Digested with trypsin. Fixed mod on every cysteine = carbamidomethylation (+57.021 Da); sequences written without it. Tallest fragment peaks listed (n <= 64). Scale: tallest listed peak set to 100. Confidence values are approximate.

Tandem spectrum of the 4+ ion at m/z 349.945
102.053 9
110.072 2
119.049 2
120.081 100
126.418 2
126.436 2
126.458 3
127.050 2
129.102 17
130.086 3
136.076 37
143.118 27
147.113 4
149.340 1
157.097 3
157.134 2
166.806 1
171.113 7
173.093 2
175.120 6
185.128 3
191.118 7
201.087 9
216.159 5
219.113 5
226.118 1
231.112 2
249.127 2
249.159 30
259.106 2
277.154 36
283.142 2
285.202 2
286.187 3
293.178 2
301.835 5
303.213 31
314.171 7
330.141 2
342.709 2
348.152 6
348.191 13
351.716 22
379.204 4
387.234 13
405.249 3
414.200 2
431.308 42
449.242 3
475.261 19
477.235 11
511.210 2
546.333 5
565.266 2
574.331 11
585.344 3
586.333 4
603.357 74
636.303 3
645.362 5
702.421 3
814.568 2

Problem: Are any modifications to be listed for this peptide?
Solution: Modifications to report: none.

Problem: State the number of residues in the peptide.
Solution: 12 residues.

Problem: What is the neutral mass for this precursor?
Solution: 1395.751 Da [(m/z − 1.00728) × 4].

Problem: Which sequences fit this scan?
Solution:
1) YLAEFAVGDKRK [99%]

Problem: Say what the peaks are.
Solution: 120.08 -> imm F; 129.10 -> y1-H2O; 130.09 -> y1-NH3; 136.08 -> imm Y; 143.12 -> internal AV-CO; 147.11 -> y1; 157.10 -> internal VG; 157.13 -> internal LA-CO; 171.11 -> internal AV; 173.09 -> internal AE-CO; 185.13 -> internal LA; 191.12 -> internal FA-CO; 201.09 -> internal AE; 216.16 -> y3^2; 219.11 -> internal FA; 249.16 -> a2; 277.15 -> b2; 285.20 -> y2-H2O; 286.19 -> y2-NH3; 293.18 -> y5-H2O^2; 303.21 -> y2; 314.17 -> internal LAE; 342.71 -> y6-H2O^2; 348.19 -> b3; 351.72 -> y6^2; 387.23 -> y7^2; 431.31 -> y3; 449.24 -> a4; 477.24 -> b4; 546.33 -> y4; 585.34 -> y5-H2O; 586.33 -> y5-NH3; 603.36 -> y5; 702.42 -> y6

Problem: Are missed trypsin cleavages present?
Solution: 2; cleavage was missed after K10 and R11.

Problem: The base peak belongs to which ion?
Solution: At m/z 120.081 the ion is imm F, which denotes the immonium ion of phenylalanine.

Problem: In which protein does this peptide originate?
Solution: 14-3-3 domain-containing protein (SMACR_00625, A0A8S8ZRF9), residues 130 to 141.